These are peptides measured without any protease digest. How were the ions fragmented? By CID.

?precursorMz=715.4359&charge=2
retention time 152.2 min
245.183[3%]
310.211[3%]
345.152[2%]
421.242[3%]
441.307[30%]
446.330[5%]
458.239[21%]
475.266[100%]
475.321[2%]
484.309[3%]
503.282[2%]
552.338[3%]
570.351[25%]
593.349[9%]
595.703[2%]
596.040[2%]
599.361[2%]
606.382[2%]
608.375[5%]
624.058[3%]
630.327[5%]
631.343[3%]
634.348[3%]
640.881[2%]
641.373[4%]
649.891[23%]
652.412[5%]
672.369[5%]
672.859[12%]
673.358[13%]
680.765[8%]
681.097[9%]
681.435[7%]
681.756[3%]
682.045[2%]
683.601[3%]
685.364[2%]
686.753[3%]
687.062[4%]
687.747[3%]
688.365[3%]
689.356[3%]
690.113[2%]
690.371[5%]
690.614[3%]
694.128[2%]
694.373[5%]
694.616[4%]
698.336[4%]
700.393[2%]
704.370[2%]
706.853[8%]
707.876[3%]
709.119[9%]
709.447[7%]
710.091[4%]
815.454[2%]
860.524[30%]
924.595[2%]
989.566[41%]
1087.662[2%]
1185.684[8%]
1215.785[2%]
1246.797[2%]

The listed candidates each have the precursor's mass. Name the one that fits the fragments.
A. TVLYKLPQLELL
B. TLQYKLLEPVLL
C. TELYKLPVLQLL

B.

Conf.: 99%
Fragment assignments: 245.183 is y2; 310.211 is internal-PVL; 441.307 is y4; 484.309 is internal-KLLE; 552.338 is y5-H2O; 570.351 is y5; 593.349 is b10^2; 599.361 is y10-H2O^2; 608.375 is y10^2; 634.348 is b5; 640.881 is b11-H2O^2; 641.373 is b11-NH3^2; 649.891 is b11^2; 860.524 is b7; 924.595 is y8; 989.566 is b8; 1087.662 is y9; 1185.684 is b10